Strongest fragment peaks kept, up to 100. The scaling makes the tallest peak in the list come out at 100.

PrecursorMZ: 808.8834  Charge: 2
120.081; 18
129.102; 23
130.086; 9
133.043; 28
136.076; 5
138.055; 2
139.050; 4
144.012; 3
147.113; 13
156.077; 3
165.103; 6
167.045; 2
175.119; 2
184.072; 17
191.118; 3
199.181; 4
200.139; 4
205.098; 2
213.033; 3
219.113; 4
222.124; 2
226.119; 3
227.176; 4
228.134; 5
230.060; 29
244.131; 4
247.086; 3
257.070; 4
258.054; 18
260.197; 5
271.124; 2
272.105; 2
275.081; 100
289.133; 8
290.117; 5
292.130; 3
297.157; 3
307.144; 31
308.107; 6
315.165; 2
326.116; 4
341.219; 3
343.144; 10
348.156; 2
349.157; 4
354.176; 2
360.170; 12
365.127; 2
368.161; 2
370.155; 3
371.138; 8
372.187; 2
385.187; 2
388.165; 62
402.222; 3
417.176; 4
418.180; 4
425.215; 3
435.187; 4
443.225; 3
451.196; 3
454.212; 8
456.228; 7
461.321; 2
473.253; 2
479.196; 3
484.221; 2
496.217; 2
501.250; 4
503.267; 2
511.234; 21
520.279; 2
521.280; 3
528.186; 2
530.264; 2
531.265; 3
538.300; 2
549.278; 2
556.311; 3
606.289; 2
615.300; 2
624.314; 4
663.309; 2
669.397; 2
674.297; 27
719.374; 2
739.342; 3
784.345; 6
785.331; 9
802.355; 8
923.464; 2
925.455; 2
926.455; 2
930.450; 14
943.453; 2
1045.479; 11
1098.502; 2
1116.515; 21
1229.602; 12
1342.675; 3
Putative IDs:
1) C(cam)NLLADKQYGFC(cam)K, high, 99%
Molecular formula: C70H109N19O21S2
Precursor mass error: +2.2 ppm
Bond coverage: 11 of 12
Precursor neutral mass: 1615.752 Da
What each peak is: 147.11 (y1), 307.14 (y2), 454.21 (y3), 511.23 (y4), 674.30 (y5), 802.36 (y6), 930.45 (y7), 1045.48 (y8), 1116.52 (y9), 1229.60 (y10), 615.30 (y10++), 1342.68 (y11), 275.08 (b2), 388.17 (b3), 501.25 (b4), 129.10 (y1-H2O), 130.09 (y1-NH3), 289.13 (y2-H2O), 290.12 (y2-NH3), 785.33 (y6-NH3), 1098.50 (y9-H2O), 257.07 (b2-H2O), 258.05 (b2-NH3), 370.16 (b3-H2O), 371.14 (b3-NH3), 484.22 (b4-NH3), 925.46 (b8-H2O), 133.04 (a1), 247.09 (a2), 360.17 (a3), 473.25 (a4), 199.18 (internal LL-CO), 200.14 (internal NL-CO), 205.10 (internal GF), 227.18 (internal LL), 228.13 (internal NL), 244.13 (internal DK), 292.13 (internal QY), 308.11 (internal FC(cam)), 315.17 (internal ADK), 341.22 (internal NLL), 365.13 (internal GFC(cam)), 368.16 (internal YGF), 372.19 (internal DKQ), 443.23 (internal ADKQ), 496.22 (internal QYGF), 120.08 (immonium F), 136.08 (immonium Y), 926.46 (b8-H2O iso1)

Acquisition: Cleaved with trypsin. Instrument: Q Exactive (fragmentation by HCD).